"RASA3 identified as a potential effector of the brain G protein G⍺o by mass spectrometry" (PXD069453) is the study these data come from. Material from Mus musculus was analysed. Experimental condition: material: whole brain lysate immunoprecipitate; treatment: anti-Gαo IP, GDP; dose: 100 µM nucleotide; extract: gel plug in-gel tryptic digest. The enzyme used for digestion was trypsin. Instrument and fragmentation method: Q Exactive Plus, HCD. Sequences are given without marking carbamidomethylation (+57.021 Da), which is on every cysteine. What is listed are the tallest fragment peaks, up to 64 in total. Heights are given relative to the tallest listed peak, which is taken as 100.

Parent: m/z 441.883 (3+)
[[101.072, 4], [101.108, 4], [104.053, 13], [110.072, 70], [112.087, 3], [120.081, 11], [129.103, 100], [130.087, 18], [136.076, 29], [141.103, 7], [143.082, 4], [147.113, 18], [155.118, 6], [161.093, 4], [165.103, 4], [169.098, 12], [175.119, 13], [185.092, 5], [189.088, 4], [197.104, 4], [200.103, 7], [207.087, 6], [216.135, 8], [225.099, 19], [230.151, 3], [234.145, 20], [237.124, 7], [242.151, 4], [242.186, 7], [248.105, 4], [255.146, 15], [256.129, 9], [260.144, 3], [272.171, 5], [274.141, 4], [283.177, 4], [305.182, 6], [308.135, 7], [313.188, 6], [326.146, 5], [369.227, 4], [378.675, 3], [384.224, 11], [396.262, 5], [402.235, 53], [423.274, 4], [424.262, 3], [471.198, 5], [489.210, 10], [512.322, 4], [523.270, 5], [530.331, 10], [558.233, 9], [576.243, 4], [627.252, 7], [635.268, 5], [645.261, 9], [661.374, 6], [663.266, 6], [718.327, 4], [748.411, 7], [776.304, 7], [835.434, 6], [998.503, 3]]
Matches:
* HSTYSSMKPASK, 99%
Modified residues: none
Formula: C56H90N16O19S
Calculated mass: 1322.6289 Da
Share of listed intensity explained: 77%
Bond coverage: 10 of 11
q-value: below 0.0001
From protein: Cytospin-B (Specc1, Q5SXY1)
Organism: Mus musculus
Measured neutral mass: 1322.627 Da
Residues the ladder does not order: H1-S2
Interpreted peaks: 101.108 -> Imm-K, 104.053 -> Imm-M, 110.072 -> Imm-H, 129.103 -> y1-H2O, 130.087 -> y1-NH3, 136.076 -> Imm-Y, 141.103 -> internal PA-CO, 147.113 -> y1, 161.093 -> internal ST-CO, 169.098 -> internal PA, 189.088 -> internal ST, 197.104 -> a2, 207.087 -> b2-H2O, 216.135 -> y2-H2O, 225.099 -> b2, 234.145 -> y2, 256.129 -> internal PAS, 260.144 -> internal MK, 305.182 -> y3, 308.135 -> b3-H2O, 326.146 -> b3, 384.224 -> y4-H2O, 402.235 -> y4, 471.198 -> b4-H2O, 489.210 -> b4, 512.322 -> y5-H2O, 530.331 -> y5, 558.233 -> b5-H2O, 576.243 -> b5, 645.261 -> b6-H2O, 661.374 -> y6, 663.266 -> b6, 748.411 -> y7, 776.304 -> b7-H2O, 835.434 -> y8, 998.503 -> y9